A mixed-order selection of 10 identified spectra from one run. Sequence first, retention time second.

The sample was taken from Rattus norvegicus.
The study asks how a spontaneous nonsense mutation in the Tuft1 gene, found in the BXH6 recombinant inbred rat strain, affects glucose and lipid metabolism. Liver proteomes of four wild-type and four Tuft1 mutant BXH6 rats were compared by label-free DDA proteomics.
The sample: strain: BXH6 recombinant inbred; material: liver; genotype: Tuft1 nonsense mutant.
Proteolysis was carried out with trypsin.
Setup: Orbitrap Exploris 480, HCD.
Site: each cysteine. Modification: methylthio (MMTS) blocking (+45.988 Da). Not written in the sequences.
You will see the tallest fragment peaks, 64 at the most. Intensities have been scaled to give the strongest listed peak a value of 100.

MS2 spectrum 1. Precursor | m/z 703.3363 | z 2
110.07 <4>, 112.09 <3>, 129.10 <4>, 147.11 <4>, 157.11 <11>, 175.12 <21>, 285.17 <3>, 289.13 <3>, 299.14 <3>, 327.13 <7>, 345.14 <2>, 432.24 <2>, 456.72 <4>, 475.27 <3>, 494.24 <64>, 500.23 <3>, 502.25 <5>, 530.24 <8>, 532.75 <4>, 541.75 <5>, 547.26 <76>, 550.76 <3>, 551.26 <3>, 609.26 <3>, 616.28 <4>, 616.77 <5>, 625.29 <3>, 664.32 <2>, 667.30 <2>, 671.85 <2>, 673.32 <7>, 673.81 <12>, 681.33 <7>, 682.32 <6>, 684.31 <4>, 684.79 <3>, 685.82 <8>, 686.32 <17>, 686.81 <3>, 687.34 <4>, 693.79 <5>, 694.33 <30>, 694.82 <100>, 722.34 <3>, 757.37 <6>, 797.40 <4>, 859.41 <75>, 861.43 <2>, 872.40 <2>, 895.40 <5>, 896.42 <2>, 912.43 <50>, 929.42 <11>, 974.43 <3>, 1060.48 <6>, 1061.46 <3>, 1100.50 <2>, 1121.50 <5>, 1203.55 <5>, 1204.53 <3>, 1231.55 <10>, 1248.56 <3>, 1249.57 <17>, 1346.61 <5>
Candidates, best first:
- RQFDHLDSTMR: confident, 99%
Assignments: immonium H at 110.07 | immonium R-NH3 at 112.09 | y1-H2O at 157.11 | y1 at 175.12 | b2 at 285.17 | y2-NH3 at 289.13 | b3 at 432.24 | b7²⁺ at 456.72 | y4 at 494.24 | b8²⁺ at 500.23 | b4-NH3 at 530.24 | b9-H2O²⁺ at 541.75 | b4 at 547.26 | b9²⁺ at 550.76 | b9²⁺ M+1 at 551.26 | y5 at 609.26 | b10²⁺ at 616.28 | y10-NH3²⁺ at 616.77 | y10²⁺ at 625.29 | b5-NH3 at 667.30 | b5 at 684.31 | prec-H2O²⁺ at 694.33 | prec-NH3²⁺ at 694.82 | y6 at 722.34 | b6 at 797.40 | y7 at 859.41 | b7-NH3 at 895.40 | b7 at 912.43 | y8 at 974.43 | b9 at 1100.50 | y9 at 1121.50 | a10 at 1203.55 | b10 at 1231.55 | y10 at 1249.57
Eluted at 30.2 min

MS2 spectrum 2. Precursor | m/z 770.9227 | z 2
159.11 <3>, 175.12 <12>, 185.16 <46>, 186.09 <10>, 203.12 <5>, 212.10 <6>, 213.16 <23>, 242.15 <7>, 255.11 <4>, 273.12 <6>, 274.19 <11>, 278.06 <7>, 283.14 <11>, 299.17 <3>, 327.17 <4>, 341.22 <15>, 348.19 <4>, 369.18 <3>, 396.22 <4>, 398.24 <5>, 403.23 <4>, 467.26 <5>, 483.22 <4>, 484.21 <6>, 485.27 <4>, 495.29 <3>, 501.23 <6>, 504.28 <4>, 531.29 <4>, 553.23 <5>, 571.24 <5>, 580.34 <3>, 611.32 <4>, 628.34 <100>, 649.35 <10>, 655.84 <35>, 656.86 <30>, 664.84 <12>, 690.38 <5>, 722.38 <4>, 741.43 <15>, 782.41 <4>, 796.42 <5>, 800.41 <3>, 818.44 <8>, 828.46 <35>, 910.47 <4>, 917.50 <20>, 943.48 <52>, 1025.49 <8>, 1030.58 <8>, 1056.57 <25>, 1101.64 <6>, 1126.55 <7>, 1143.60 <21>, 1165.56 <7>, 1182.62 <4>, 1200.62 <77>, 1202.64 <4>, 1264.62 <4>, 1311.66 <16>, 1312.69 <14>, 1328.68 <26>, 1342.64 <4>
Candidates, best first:
- VIQGSLDSLPQEVR: confident, 99%
Assignments: y1 at 175.12 | a2 at 185.16 | internal QG at 186.09 | b2 at 213.16 | internal IQ at 242.15 | internal QGS-H2O at 255.11 | internal QGS at 273.12 | y2 at 274.19 | internal IQG at 299.17 | b3 at 341.22 | b4 at 398.24 | y3 at 403.23 | b5-H2O at 467.26 | b5 at 485.27 | y4 at 531.29 | b6-H2O at 580.34 | y5-NH3 at 611.32 | y5 at 628.34 | y12-H2O²⁺ at 655.84 | y12²⁺ at 664.84 | y6 at 741.43 | b8-H2O at 782.41 | b8 at 800.41 | y7 at 828.46 | y8 at 943.48 | y9 at 1056.57 | y10 at 1143.60 | y11-H2O at 1182.62 | y11 at 1200.62 | y12-NH3 at 1311.66 | y12 at 1328.68
Eluted at 68.0 min

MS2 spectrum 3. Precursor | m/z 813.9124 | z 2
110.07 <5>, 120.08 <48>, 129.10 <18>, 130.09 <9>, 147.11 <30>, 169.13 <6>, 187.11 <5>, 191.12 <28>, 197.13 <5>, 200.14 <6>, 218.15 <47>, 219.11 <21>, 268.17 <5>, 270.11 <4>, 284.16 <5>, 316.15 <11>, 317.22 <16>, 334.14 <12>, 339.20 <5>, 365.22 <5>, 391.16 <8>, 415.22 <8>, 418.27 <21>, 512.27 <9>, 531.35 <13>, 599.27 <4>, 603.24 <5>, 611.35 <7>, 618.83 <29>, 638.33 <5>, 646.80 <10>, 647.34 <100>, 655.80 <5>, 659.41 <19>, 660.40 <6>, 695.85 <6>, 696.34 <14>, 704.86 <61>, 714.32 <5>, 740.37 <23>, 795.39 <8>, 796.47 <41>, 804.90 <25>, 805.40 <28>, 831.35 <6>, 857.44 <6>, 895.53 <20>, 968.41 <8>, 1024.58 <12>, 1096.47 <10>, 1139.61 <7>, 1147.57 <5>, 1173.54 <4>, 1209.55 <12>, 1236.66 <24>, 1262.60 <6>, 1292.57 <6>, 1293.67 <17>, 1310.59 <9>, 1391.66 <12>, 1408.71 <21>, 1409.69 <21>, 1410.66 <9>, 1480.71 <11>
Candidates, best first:
- FADGPDEVHQLTVAK: confident, 99%
Assignments: immonium H at 110.07 | immonium F at 120.08 | y1-H2O at 129.10 | y1-NH3 at 130.09 | y1 at 147.11 | a2 at 191.12 | y2-H2O at 200.14 | y2 at 218.15 | b2 at 219.11 | internal DGP at 270.11 | y3 at 317.22 | b3 at 334.14 | b4 at 391.16 | y4 at 418.27 | y5 at 531.35 | b6 at 603.24 | y11²⁺ at 618.83 | y12-H2O²⁺ at 638.33 | b12-H2O²⁺ at 646.80 | y12²⁺ at 647.34 | b12²⁺ at 655.80 | y6 at 659.41 | y13-H2O²⁺ at 695.85 | b13-H2O²⁺ at 696.34 | y13²⁺ at 704.86 | y14²⁺ at 740.37 | y7 at 796.47 | prec-H2O²⁺ at 804.90 | prec-NH3²⁺ at 805.40 | b8 at 831.35 | y8 at 895.53 | b9 at 968.41 | y9 at 1024.58 | b10 at 1096.47 | y10 at 1139.61 | b11 at 1209.55 | y11 at 1236.66 | y12 at 1293.67 | b12 at 1310.59 | b13-H2O at 1391.66 | y13 at 1408.71 | b14 at 1480.71
Eluted at 53.2 min

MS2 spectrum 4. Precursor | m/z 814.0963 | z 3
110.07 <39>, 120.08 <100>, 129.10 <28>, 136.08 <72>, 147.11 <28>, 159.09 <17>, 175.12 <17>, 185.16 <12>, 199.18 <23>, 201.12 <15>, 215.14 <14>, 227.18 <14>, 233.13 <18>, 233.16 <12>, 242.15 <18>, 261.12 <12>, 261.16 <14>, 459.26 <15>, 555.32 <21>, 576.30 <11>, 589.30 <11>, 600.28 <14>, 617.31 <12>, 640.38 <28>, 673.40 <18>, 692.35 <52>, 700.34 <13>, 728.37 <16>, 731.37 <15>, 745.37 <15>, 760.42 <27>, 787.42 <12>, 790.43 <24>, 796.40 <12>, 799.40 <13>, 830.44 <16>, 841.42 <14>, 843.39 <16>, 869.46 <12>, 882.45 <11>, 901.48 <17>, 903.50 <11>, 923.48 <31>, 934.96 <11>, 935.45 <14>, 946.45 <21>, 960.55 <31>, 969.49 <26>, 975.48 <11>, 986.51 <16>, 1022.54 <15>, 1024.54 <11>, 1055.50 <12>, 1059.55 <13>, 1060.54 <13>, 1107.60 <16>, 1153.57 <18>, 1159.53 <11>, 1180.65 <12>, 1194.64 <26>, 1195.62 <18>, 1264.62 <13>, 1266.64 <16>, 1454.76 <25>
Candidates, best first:
- QNFNLQLQPYSFGITLSNDLK: probable, 90%
Assignments: immonium F at 120.08 | y1-H2O at 129.10 | immonium Y at 136.08 | y1 at 147.11 | y5 at 576.30 | b5-NH3 at 600.28 | b5 at 617.31 | b6 at 745.37 | y7 at 790.43 | b7-NH3 at 841.42 | y8 at 903.50 | y9 at 960.55 | b8-NH3 at 969.49 | b8 at 986.51 | y10 at 1107.60 | y11 at 1194.64 | y13 at 1454.76
Eluted at 120.3 min

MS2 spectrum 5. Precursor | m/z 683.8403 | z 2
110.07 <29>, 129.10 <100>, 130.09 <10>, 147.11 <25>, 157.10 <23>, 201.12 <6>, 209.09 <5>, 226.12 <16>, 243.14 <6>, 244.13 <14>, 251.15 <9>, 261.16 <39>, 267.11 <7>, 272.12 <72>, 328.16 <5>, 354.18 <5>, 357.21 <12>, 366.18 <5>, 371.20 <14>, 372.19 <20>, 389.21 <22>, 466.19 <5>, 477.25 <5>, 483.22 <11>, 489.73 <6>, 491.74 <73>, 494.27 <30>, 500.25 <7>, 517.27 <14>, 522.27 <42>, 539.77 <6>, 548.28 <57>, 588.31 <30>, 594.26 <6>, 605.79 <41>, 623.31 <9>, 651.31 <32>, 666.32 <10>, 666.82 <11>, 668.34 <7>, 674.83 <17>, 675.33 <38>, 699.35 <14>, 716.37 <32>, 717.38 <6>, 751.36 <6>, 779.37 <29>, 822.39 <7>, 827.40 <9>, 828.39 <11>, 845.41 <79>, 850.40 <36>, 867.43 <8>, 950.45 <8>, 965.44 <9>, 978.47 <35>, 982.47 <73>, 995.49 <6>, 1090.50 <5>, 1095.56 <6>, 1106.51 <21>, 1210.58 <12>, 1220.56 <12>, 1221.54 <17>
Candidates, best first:
- GVDLHEQAQQNK: confident, 99%
Assignments: immonium H at 110.07 | a2 at 129.10 | y1-NH3 at 130.09 | y1 at 147.11 | b2 at 157.10 | y2-H2O at 243.14 | a3 at 244.13 | internal LH at 251.15 | y2 at 261.16 | internal HE at 267.11 | b3 at 272.12 | internal QAQ at 328.16 | internal DLH at 366.18 | y3-H2O at 371.20 | y3-NH3 at 372.19 | y3 at 389.21 | y8-NH3²⁺ at 483.22 | b9²⁺ at 489.73 | y8²⁺ at 491.74 | a5 at 494.27 | y4-NH3 at 500.25 | y4 at 517.27 | b5 at 522.27 | y9-NH3²⁺ at 539.77 | y9²⁺ at 548.28 | y5 at 588.31 | y10²⁺ at 605.79 | a6 at 623.31 | b6 at 651.31 | prec-H2O²⁺ at 674.83 | prec-NH3²⁺ at 675.33 | y6 at 716.37 | b7 at 779.37 | y7-H2O at 827.40 | y7-NH3 at 828.39 | y7 at 845.41 | b8 at 850.40 | y8-NH3 at 965.44 | b9 at 978.47 | y8 at 982.47 | y9 at 1095.56 | b10 at 1106.51 | y10 at 1210.58 | b11 at 1220.56
Eluted at 21.6 min

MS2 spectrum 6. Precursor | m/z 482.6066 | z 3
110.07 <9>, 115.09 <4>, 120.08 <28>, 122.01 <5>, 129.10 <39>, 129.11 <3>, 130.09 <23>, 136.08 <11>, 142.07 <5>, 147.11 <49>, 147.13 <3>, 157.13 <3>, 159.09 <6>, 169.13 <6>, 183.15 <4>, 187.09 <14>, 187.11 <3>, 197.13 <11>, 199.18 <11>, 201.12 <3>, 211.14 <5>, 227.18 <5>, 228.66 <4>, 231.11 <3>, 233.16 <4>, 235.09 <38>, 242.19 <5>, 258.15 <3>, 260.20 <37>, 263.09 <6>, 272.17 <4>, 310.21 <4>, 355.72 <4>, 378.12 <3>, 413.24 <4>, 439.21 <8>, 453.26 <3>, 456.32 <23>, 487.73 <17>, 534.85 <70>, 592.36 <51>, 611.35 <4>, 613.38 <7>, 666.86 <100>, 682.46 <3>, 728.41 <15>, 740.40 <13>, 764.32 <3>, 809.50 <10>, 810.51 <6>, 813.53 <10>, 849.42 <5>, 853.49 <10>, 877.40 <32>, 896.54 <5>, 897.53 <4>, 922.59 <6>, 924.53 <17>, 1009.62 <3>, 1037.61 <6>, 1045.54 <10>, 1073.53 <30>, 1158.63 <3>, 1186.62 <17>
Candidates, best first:
- LCDVRPFLPVLK: confident, 99%
Assignments: immonium F at 120.08 | y1-H2O at 129.10 | immonium R at 129.11 | y1-NH3 at 130.09 | y1 at 147.11 | internal PV-CO at 169.13 | internal LP-CO at 183.15 | internal PV at 197.13 | internal LP at 211.14 | y4²⁺ at 228.66 | a2 at 235.09 | y2-H2O at 242.19 | y2 at 260.20 | b2 at 263.09 | internal LPV at 310.21 | b3 at 378.12 | b7²⁺ at 439.21 | y4 at 456.32 | y9²⁺ at 534.85 | y10²⁺ at 592.36 | y11²⁺ at 666.86 | y7 at 813.53 | a7 at 849.42 | b7 at 877.40 | b10 at 1186.62
Eluted at 101.8 min

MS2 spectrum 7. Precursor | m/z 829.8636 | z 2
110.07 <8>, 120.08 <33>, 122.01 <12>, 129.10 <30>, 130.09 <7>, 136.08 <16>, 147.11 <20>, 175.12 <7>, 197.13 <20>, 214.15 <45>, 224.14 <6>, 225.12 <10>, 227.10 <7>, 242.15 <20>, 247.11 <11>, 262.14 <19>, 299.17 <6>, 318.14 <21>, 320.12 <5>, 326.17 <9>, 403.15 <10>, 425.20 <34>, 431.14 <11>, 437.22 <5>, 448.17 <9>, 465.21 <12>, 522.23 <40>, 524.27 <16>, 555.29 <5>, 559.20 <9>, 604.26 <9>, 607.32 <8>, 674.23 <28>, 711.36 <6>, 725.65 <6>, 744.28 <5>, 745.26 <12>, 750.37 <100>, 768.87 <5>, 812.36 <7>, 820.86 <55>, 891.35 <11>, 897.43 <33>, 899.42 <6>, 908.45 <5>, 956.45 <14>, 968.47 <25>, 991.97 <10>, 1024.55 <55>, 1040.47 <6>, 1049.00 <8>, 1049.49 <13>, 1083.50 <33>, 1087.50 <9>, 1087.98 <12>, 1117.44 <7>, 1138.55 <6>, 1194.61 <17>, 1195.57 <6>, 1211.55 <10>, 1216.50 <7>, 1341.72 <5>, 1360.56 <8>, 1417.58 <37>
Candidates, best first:
- QLGCQDAFPEVYDK: confident, 99%
Assignments: immonium F at 120.08 | y1-H2O at 129.10 | y1-NH3 at 130.09 | immonium Y at 136.08 | y1 at 147.11 | a2 at 214.15 | b2-H2O at 224.14 | b2-NH3 at 225.12 | internal PE at 227.10 | b2 at 242.15 | y2 at 262.14 | b3 at 299.17 | internal PEV at 326.17 | y3 at 425.20 | b4-NH3 at 431.14 | b4 at 448.17 | y4 at 524.27 | b5-NH3 at 559.20 | internal PEVYD at 604.26 | b6-NH3 at 674.23 | b7-H2O at 744.28 | b7-NH3 at 745.26 | y6 at 750.37 | prec-H2O²⁺ at 820.86 | b8-H2O at 891.35 | y7 at 897.43 | y8 at 968.47 | y9 at 1083.50 | b10-H2O at 1117.44 | y10 at 1211.55 | y11 at 1360.56 | y12 at 1417.58
Eluted at 87.5 min

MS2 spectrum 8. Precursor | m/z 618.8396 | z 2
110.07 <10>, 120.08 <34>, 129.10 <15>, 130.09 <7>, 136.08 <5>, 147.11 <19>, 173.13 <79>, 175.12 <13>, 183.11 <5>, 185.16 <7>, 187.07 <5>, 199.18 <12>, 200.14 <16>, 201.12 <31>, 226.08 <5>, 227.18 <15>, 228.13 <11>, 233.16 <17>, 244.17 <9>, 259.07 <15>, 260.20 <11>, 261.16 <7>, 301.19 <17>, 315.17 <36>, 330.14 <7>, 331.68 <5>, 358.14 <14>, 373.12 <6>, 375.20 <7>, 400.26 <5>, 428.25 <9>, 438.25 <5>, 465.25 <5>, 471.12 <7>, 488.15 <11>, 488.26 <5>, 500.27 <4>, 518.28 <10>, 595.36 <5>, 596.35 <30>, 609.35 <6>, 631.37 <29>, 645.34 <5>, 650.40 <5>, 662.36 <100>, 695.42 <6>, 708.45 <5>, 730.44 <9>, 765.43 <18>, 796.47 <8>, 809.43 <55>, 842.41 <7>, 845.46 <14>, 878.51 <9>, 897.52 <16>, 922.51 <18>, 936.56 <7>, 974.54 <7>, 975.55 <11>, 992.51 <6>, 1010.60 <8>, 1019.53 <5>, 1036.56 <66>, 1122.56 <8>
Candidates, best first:
- TVNLFPQYVR: confident, 99%
Assignments: immonium F at 120.08 | immonium Y at 136.08 | a2 at 173.13 | y1 at 175.12 | b2-H2O at 183.11 | internal NL-CO at 200.14 | b2 at 201.12 | internal NL at 228.13 | internal LF-CO at 233.16 | internal LF at 261.16 | b3 at 315.17 | y5²⁺ at 331.68 | internal NLF at 375.20 | a4 at 400.26 | b4 at 428.25 | y5-NH3 at 645.34 | y5 at 662.36 | y6 at 809.43 | y7 at 922.51 | y8-NH3 at 1019.53 | y8 at 1036.56
Eluted at 77.9 min

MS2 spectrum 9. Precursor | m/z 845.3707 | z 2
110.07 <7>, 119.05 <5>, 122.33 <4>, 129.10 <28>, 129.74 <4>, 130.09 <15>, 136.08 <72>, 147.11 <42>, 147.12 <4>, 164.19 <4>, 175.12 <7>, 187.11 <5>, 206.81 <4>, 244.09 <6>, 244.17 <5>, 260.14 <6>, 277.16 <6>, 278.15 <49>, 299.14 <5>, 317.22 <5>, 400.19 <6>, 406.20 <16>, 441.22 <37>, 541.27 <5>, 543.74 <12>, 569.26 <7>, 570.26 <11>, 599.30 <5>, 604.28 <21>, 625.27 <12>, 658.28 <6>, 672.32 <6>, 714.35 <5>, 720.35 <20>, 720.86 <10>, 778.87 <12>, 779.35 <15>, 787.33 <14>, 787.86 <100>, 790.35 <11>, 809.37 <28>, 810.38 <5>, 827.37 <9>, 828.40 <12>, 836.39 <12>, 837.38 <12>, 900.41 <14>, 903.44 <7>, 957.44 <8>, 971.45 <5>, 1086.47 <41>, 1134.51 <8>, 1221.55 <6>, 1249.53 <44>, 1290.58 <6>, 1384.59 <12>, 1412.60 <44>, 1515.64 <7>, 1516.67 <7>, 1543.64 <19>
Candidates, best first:
- DQREEELGEYYMK: probable, 90%
Assignments: y1-H2O at 129.10 | y1-NH3 at 130.09 | immonium Y at 136.08 | y1 at 147.11 | b2 at 244.09 | y2-H2O at 260.14 | y2 at 278.15 | b3 at 400.19 | y3 at 441.22 | b9²⁺ at 543.74 | y4 at 604.28 | b10²⁺ at 625.27 | b5 at 658.28 | y12-H2O²⁺ at 778.87 | y12-NH3²⁺ at 779.35 | b6 at 787.33 | y12²⁺ at 787.86 | y6 at 790.35 | prec-H2O²⁺ at 836.39 | b7 at 900.41 | y7 at 903.44 | b8 at 957.44 | b9 at 1086.47 | a10 at 1221.55 | b10 at 1249.53 | y10 at 1290.58 | b11 at 1412.60 | a12 at 1515.64 | b12 at 1543.64
Eluted at 54.4 min

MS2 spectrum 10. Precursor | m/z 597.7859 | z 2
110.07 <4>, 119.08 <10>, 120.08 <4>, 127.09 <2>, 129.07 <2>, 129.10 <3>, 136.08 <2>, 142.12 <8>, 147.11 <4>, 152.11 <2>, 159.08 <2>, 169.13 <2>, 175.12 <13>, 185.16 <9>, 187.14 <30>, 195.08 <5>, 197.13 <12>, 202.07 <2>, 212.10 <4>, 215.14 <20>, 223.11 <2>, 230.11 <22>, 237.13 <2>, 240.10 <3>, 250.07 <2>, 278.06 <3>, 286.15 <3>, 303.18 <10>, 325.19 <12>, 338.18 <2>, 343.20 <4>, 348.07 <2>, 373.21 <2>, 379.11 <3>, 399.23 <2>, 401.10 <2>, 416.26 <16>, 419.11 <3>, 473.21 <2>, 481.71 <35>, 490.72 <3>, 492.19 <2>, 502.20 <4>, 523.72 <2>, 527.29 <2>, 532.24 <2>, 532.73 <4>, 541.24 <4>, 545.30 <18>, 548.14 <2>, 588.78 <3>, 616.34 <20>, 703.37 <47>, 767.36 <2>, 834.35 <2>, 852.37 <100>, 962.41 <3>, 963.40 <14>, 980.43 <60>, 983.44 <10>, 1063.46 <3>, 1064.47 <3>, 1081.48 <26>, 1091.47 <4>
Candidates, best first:
- ITQCSAEIQR: confident, 99%
Assignments: internal SA at 159.08 | y1 at 175.12 | a2 at 187.14 | b2-H2O at 197.13 | internal TQ-H2O at 212.10 | b2 at 215.14 | internal TQ at 230.11 | internal QC-CO at 250.07 | internal QC at 278.06 | y2-NH3 at 286.15 | y2 at 303.18 | b3-H2O at 325.19 | b3 at 343.20 | internal TQC at 379.11 | y3-NH3 at 399.23 | y3 at 416.26 | y8-H2O²⁺ at 481.71 | y8²⁺ at 490.72 | b4 at 492.19 | y4-H2O at 527.29 | y9-H2O²⁺ at 532.24 | y9-NH3²⁺ at 532.73 | y9²⁺ at 541.24 | y4 at 545.30 | prec-H2O²⁺ at 588.78 | y5 at 616.34 | y6 at 703.37 | y7-H2O at 834.35 | y7 at 852.37 | y8-H2O at 962.41 | y8-NH3 at 963.40 | y8 at 980.43 | y9-H2O at 1063.46 | y9-H2O M+1 at 1064.47 | y9 at 1081.48
Eluted at 42.9 min